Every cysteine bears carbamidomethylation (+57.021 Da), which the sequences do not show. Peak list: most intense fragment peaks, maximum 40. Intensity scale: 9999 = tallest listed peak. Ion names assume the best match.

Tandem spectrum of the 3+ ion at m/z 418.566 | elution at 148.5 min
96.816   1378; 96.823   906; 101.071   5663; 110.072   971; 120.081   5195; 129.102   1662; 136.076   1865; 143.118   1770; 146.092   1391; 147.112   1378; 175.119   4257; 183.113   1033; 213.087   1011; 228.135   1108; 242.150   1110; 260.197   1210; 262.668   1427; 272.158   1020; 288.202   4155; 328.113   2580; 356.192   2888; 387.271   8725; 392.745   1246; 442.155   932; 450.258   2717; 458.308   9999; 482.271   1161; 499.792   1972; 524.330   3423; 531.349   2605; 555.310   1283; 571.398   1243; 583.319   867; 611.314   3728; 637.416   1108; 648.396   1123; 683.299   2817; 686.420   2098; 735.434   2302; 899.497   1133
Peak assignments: 175.119 (y1), 288.202 (y2), 387.271 (y3), 458.308 (y4), 686.420 (y6), 242.150 (b3), 356.192 (b4), 683.299 (b7), 583.319 (y11-NH3²⁺), 101.071 (a2), 213.087 (internal PD), 228.135 (internal IN), 328.113 (internal PDD), 442.155 (internal NPDD)
Candidates, best first:
#1 AGINPDDLAVIR (99%)
Calculated monoisotopic mass: 1252.6776 Da
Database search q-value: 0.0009
Specificity: one end was not made by the enzyme

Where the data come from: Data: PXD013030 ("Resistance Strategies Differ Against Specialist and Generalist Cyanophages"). Peptides were produced with trypsin as the protease. Instrument: Q Exactive, HCD.